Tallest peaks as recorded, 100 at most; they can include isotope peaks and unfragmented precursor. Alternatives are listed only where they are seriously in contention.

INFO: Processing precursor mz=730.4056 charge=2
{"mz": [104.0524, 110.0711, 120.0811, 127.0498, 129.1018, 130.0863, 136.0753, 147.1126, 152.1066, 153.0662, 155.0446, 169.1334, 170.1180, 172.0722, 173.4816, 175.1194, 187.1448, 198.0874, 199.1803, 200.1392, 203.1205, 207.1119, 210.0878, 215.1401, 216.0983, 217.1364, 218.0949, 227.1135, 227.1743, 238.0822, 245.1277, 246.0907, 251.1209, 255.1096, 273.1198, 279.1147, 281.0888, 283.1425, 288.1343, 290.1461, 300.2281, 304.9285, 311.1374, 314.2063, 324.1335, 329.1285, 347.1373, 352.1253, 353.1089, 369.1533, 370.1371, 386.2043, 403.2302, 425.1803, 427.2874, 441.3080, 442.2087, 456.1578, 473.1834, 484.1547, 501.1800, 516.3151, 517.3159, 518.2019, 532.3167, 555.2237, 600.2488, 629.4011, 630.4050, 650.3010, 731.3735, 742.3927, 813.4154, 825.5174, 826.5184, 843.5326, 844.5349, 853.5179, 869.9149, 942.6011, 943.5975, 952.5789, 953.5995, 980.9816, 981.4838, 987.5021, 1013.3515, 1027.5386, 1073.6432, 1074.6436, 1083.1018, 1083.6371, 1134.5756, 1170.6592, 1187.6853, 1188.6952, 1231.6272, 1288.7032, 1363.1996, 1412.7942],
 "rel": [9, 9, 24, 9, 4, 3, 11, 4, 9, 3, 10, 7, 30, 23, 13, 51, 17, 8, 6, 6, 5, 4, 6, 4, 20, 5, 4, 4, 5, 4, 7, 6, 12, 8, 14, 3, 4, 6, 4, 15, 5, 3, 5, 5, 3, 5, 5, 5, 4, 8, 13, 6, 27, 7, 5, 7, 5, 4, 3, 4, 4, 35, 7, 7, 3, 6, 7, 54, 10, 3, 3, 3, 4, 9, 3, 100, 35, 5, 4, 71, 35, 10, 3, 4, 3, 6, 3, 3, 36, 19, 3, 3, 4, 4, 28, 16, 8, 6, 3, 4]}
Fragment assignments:
175.1194 → y1+ +R
290.1461 → y2+ +D
403.2302 → y3+ +L
516.3151 → y4+ +L
629.4011 → y5+ +L
843.5326 → y6+ +K[+86.0368]
942.6011 → y7+ +V
1073.6432 → y8+ +M
1187.6853 → y9+ +N
172.0722 → b2+ +GN
273.1198 → b3+ +T
518.2019 → b5+ +NM
1170.6592 → b10+
386.2043 → y3-NH3+
825.5174 → y6-H2O+
155.0446 → b2-NH3+
255.1096 → b3-H2O+
369.1533 → b4-H2O+
370.1371 → b4-NH3+
501.1800 → b5-NH3+
600.2488 → b6-NH3+
245.1277 → a3+
198.0874 → internal NT-H2O
199.1803 → internal LL-CO
216.0983 → internal NT
218.0949 → internal NM-CO
227.1743 → internal LL
246.0907 → internal NM
314.2063 → internal VK[+86.0368]
329.1285 → internal TNM-H2O
347.1373 → internal TNM
441.3080 → internal K[+86.0368]LL
104.0524 → Imm-M
517.3159 → y4+ M+1
630.4050 → y5+ M+1
826.5184 → y6-H2O+ M+1
844.5349 → y6+ M+1
943.5975 → y7+ M+1
1074.6436 → y8+ M+1
1188.6952 → y9+ M+1
Proposed peptide: GNTNMVK[+86.0368]LLLDR
Confidence: fairly confident
Molecular formula: C62H110N18O20S
Theoretical neutral mass: 1458.7864 Da
Cleavages seen: 10 of 11
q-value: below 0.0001
Source protein: Ankyrin-2 (Ank2, Q8C8R3)
Organism: Mus musculus
Observed mass: 1458.797 Da
Stretches of unproven order: G1-N2

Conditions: Origin (species): Mus musculus. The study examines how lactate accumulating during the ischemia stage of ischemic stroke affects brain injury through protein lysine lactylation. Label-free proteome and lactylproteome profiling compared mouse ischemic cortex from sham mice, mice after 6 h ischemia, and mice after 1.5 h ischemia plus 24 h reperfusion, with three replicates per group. The digesting enzyme was trypsin. Acquisition details: instrument Q Exactive Plus, fragmentation HCD.